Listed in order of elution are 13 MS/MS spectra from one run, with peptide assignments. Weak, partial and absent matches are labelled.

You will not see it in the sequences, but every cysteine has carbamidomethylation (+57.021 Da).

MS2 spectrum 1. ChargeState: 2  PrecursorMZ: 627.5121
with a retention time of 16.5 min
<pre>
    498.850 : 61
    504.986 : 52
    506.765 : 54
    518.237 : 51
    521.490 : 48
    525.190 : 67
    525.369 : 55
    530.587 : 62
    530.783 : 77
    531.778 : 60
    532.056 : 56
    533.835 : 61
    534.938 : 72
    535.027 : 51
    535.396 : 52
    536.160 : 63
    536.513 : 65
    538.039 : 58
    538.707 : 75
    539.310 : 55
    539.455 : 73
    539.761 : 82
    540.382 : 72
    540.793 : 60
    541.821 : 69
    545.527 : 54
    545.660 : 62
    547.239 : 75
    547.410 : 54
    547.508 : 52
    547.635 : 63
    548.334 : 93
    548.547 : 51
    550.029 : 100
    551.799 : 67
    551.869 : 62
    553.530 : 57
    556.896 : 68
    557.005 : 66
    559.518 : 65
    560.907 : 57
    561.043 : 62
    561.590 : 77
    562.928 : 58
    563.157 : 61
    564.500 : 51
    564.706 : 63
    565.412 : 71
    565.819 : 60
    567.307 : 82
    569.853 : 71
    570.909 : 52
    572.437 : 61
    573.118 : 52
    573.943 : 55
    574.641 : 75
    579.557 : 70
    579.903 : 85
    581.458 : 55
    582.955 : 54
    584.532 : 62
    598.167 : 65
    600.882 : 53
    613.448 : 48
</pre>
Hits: no confident match

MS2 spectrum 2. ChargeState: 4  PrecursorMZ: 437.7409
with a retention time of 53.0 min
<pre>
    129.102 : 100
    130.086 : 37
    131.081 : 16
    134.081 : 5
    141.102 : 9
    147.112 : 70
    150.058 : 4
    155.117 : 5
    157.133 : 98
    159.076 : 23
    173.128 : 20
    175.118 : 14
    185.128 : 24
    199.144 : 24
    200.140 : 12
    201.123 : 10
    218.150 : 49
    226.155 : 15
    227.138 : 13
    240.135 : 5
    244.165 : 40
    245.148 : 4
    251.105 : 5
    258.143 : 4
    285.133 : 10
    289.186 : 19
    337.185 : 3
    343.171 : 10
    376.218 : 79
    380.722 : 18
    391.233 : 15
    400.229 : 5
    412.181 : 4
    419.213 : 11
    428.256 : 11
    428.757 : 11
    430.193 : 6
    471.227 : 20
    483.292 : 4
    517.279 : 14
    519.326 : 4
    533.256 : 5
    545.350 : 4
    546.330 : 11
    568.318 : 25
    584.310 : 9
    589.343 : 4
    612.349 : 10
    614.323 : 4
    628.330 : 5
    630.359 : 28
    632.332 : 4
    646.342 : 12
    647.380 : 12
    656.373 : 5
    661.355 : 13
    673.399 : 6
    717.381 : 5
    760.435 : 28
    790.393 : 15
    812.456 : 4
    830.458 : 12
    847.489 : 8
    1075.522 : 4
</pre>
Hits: no confident match

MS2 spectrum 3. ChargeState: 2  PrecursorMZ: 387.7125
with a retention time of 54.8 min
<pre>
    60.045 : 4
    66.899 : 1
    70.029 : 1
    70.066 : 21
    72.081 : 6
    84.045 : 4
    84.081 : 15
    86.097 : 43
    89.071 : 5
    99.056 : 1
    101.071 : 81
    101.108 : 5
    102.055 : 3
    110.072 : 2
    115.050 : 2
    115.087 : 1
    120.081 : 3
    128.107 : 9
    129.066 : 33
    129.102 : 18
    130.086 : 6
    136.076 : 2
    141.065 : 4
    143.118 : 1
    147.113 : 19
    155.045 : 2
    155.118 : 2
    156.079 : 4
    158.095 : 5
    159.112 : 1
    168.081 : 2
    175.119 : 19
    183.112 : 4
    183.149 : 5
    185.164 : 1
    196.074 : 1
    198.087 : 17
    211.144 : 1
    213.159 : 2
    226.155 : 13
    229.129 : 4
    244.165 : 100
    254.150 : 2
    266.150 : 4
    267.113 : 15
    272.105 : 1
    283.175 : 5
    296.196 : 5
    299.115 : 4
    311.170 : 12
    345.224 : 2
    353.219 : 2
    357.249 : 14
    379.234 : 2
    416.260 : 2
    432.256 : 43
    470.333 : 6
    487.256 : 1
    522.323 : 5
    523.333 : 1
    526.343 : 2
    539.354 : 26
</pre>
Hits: unidentified

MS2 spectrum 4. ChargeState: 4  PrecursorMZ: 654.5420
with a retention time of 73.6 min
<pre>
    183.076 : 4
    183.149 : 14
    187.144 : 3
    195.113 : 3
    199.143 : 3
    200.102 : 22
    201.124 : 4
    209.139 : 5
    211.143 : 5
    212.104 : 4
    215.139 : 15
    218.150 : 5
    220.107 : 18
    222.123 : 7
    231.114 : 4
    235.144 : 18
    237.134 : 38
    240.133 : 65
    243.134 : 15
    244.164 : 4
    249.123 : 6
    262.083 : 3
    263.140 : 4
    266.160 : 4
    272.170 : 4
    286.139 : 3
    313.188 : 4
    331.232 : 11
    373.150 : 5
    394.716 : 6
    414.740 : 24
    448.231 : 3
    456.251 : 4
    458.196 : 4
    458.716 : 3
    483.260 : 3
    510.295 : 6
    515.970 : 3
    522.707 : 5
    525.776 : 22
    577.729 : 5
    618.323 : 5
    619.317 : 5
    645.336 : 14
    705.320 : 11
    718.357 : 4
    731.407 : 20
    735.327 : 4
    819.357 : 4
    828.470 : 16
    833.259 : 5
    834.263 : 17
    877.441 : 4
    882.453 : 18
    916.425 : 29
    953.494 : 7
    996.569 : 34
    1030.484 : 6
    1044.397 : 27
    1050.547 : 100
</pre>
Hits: no peptide assigned

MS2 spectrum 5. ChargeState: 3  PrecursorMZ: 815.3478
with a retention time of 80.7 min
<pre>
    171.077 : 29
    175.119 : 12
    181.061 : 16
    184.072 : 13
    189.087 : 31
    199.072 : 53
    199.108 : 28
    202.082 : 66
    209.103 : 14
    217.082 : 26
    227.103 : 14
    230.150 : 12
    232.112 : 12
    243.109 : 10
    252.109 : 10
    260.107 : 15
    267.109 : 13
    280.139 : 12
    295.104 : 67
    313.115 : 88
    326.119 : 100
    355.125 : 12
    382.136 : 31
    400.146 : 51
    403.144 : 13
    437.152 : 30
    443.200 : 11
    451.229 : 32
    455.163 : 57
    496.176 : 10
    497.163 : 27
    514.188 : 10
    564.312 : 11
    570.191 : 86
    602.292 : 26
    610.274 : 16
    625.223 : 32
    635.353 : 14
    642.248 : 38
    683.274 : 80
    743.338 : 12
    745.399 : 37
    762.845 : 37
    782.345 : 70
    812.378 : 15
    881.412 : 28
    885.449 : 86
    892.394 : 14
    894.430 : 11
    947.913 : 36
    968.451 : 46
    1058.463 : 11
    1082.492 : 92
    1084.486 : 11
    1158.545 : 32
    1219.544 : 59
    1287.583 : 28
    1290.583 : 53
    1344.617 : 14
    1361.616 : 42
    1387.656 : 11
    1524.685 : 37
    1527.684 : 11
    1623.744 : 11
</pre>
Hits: not identified

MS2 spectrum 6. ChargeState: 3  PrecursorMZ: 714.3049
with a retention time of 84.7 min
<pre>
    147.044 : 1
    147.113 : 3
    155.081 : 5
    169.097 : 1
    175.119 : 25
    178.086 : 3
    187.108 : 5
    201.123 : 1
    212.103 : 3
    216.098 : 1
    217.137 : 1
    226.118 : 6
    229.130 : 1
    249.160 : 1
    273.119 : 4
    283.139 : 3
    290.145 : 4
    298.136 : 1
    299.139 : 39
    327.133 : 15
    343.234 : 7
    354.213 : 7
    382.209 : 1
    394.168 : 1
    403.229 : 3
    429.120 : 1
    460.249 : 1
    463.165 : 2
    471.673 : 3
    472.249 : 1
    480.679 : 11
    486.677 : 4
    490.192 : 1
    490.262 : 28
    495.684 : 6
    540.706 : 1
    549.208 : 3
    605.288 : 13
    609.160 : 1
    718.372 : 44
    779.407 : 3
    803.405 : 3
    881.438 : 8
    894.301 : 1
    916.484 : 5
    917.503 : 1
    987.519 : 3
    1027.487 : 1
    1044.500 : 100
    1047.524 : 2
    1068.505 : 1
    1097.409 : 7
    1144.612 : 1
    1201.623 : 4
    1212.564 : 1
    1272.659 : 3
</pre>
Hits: no confident match
Several fragments fit a peptide of similar m/z: GPAGVELNSMQPVK, charge 2, m/z 713.87; its peaks: y1 147.113, b2 155.081, b3 226.118, b4 283.139, y3 343.234, b5 382.209, y7 803.405, y11 1201.623, y12 1272.659

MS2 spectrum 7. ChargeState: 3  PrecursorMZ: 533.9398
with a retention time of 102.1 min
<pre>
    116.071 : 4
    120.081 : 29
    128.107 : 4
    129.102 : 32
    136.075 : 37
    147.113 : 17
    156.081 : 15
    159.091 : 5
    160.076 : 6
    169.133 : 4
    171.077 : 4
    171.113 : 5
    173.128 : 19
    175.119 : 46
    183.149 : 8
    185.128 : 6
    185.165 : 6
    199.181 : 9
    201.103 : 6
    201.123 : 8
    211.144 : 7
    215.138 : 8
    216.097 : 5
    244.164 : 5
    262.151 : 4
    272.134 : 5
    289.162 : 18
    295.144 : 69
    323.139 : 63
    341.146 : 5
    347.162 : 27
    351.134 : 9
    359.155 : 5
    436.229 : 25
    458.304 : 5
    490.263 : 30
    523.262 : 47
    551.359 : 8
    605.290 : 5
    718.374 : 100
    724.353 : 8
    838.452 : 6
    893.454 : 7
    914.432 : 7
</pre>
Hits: no confident match

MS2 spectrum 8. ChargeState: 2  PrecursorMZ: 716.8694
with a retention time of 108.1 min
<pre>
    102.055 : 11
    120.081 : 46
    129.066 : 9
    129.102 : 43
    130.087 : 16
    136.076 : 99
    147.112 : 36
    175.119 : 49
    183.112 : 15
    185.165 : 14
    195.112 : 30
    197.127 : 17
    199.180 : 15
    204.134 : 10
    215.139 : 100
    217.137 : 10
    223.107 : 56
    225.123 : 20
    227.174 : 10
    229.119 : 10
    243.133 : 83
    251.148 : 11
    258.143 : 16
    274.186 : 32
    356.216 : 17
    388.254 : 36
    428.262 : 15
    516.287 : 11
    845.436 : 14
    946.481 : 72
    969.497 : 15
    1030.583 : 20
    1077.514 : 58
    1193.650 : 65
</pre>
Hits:
* ELIMTNDDILQK | 95%
Fragment assignments:
215.139 → a2
243.133 → b2
946.481 → y8
1077.514 → y9
129.102 → y1-H2O
147.112 → y1
388.254 → y3
225.123 → b2-H2O
356.216 → b3
130.087 → y1-NH3
258.143 → y2-NH3
199.180 → int(LI-CO)
845.436 → y7
102.055 → a1
229.119 → int(DI)
227.174 → int(LI)

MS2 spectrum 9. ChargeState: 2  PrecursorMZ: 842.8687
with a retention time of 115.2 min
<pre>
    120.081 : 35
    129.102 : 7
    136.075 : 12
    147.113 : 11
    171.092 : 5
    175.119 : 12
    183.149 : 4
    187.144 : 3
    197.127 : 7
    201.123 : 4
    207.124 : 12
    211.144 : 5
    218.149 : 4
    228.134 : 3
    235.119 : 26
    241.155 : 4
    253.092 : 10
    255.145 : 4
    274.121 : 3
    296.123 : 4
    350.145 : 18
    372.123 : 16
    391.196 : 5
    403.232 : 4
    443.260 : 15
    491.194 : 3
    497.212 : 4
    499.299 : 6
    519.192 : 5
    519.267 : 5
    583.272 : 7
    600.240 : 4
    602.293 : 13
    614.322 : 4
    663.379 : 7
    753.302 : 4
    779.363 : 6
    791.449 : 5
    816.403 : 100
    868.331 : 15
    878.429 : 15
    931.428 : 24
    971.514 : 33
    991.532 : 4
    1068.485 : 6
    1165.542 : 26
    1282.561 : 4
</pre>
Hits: no confident match

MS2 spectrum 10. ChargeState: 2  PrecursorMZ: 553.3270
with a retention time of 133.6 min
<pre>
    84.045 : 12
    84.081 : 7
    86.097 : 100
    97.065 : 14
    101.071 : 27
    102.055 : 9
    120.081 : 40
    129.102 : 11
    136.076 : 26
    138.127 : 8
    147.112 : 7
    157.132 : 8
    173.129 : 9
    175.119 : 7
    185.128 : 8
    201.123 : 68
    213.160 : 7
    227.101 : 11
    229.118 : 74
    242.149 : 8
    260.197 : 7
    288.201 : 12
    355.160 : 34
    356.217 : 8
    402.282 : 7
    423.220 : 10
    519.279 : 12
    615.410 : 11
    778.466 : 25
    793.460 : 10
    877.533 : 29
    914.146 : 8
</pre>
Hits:
* VEVYLLELK | 80%
* something else | 20%
Fragment assignments:
86.097 → immonium L/I
229.118 → b2
201.123 → a2
877.533 → y7
136.076 → immonium Y
778.466 → y6
84.045 → immonium E-H2O
519.279 → int(YLLE)
615.410 → y5
129.102 → y1-H2O
102.055 → immonium E
356.217 → int(LLE)
84.081 → immonium K-NH3
260.197 → y2
147.112 → y1

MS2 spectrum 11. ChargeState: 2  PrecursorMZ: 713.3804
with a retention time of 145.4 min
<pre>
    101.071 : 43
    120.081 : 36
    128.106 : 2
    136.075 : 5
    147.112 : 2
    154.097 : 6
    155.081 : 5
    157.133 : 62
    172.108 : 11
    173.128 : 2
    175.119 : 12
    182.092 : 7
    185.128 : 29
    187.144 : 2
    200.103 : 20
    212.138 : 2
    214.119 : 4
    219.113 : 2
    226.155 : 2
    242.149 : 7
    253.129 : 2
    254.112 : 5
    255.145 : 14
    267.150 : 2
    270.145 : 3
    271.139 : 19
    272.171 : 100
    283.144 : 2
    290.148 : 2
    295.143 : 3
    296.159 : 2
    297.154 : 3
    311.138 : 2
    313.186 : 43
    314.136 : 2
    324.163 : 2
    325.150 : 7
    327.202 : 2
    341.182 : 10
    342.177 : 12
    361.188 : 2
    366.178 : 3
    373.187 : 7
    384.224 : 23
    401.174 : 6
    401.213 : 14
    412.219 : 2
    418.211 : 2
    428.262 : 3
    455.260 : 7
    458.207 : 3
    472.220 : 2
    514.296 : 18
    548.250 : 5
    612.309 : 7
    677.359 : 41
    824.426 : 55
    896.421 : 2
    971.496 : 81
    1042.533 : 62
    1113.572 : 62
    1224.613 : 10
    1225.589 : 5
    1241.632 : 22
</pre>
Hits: unassigned

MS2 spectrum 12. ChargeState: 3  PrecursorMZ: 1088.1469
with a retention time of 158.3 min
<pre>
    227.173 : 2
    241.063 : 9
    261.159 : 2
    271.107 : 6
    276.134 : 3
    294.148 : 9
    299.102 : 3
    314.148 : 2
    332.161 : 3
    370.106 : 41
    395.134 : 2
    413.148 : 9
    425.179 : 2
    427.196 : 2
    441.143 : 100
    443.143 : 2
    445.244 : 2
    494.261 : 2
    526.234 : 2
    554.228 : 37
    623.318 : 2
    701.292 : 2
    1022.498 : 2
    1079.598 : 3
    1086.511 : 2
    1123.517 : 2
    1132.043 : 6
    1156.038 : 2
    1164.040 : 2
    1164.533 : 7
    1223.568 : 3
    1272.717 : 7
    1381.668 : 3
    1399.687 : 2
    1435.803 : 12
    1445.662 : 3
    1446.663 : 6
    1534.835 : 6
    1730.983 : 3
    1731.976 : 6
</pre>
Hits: unassigned

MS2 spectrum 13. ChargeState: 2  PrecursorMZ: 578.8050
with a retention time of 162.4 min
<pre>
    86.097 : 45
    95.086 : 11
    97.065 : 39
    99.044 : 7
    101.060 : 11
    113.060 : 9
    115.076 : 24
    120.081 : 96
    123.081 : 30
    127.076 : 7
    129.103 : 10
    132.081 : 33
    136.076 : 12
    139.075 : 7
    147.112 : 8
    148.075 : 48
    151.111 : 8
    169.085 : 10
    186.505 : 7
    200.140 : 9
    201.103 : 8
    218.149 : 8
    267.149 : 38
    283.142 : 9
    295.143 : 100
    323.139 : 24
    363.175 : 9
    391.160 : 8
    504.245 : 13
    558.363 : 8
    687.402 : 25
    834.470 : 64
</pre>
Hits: none found

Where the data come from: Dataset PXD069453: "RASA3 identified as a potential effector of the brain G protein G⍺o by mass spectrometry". This one is from Mus musculus. Recorded for this sample: material: whole brain lysate immunoprecipitate; treatment: anti-Gαo IP, GDP; dose: 100 µM nucleotide; extract: gel plug in-gel tryptic digest. The protease used was trypsin. Data acquired on Q Exactive Plus.